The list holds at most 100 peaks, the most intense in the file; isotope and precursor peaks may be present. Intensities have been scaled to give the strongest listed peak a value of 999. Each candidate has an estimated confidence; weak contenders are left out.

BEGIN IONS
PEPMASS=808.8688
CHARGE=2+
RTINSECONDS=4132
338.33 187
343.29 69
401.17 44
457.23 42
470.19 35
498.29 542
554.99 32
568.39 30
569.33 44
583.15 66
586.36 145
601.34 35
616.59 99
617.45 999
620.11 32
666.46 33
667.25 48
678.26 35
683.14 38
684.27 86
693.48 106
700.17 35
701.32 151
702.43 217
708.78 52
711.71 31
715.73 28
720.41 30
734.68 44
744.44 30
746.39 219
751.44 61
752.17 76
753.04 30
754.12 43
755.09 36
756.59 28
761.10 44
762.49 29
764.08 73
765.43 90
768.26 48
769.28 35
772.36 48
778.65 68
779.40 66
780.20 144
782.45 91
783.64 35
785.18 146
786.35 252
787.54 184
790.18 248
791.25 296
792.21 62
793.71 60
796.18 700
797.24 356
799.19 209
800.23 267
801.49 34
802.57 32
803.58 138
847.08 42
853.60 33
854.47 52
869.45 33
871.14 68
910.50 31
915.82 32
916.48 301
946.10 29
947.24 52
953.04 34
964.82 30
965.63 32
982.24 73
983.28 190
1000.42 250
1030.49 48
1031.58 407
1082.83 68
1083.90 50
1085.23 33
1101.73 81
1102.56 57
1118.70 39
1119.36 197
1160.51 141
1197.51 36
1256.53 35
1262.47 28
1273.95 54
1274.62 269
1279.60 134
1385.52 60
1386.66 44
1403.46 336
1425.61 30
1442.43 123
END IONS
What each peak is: 617.45: y4, 746.39: y5 +E, 803.58: y6 +G, 916.48: y7 +I, 1031.58: y8 +D, 1160.51: y9 +E, 1274.62: y10 +N, 1403.46: y11 +E, 702.43: y11^2+, 343.29: b3 +NVE, 457.23: b4 +N, 586.36: b5 +E, 701.32: b6 +D, 1000.42: b9 +IGE, 693.48: y11-H2O^2+, 569.33: b5-NH3, 684.27: b6-NH3, 854.47: b8-NH3, 786.35: y6-NH3 or a7, 800.23: parent-H2O^2+
Top candidate: NVENEDIGELC(+57.02)YR(+6.02)
How sure: confident
PTMs: carbamidomethylation on C11 and a heavy SILAC label on R13
Molecular formula: C60[13C]6H103N19O26S
Calculated mass: 1615.7244 Da
Bonds covered: 8 of 12
Order not fixed by the main ion series: N1-V2, L10-R13

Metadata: The specimen is from Saccharomyces cerevisiae. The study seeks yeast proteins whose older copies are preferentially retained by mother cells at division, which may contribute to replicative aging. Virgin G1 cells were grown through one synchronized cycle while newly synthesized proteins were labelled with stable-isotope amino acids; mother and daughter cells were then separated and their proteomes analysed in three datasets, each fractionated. Recorded for this sample: run type: fraction series; material: daughter cells; time: one synchronized cell cycle from virgin G1 cells; fraction: 2. Protease: trypsin. Spectra from LTQ Orbitrap. Low-resolution MS/MS; allow 0.5 m/z on fragment masses.